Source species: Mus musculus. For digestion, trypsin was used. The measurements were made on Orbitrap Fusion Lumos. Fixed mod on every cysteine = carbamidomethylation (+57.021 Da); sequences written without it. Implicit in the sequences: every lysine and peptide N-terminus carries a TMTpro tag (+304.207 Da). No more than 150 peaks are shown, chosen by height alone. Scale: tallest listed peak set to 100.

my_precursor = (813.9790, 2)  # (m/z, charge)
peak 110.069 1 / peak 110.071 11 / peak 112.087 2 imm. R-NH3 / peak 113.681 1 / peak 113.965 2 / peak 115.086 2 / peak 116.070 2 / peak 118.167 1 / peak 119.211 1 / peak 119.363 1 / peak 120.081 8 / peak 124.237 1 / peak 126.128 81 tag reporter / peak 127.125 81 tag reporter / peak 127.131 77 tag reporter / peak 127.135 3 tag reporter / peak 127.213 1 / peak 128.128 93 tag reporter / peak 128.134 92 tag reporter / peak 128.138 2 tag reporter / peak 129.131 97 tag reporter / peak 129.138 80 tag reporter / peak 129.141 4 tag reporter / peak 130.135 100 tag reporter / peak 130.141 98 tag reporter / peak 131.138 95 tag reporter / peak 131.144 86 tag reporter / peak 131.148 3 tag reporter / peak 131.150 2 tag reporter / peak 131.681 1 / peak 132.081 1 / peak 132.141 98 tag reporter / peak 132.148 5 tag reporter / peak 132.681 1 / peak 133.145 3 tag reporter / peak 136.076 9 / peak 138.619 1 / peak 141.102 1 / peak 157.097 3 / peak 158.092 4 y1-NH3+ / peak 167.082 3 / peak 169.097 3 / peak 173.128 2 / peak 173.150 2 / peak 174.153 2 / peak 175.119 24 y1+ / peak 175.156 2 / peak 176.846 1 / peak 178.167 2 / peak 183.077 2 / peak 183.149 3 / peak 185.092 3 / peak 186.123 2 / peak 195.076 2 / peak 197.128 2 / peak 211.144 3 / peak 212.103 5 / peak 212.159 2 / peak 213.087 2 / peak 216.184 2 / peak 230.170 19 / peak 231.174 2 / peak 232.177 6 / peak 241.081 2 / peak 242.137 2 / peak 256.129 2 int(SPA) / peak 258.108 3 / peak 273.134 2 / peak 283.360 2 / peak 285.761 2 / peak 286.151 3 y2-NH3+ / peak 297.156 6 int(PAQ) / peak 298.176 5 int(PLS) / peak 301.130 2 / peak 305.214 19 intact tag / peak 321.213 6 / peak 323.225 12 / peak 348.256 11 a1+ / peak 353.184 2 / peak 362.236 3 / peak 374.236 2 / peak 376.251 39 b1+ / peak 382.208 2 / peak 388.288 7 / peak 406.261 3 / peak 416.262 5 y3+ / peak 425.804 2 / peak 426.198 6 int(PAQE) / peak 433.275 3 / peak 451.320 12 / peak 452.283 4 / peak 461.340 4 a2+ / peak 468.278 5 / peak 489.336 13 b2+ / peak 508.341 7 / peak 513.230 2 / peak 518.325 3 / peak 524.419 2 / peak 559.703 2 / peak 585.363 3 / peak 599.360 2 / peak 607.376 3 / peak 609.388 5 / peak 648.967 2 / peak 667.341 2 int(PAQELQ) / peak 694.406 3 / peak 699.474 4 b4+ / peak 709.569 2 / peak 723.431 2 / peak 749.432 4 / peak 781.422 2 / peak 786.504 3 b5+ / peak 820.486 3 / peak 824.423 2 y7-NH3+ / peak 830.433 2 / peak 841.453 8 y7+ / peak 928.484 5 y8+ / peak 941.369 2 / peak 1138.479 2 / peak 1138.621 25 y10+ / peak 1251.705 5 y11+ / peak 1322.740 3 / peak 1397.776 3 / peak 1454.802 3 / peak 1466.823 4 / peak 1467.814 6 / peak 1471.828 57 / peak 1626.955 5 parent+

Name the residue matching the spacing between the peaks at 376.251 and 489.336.
A residue mass of 113.084, that of leucine or isoleucine (L/I), matches the observed gap of 113.085.

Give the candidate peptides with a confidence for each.
ALPLSPAQELQR, 98%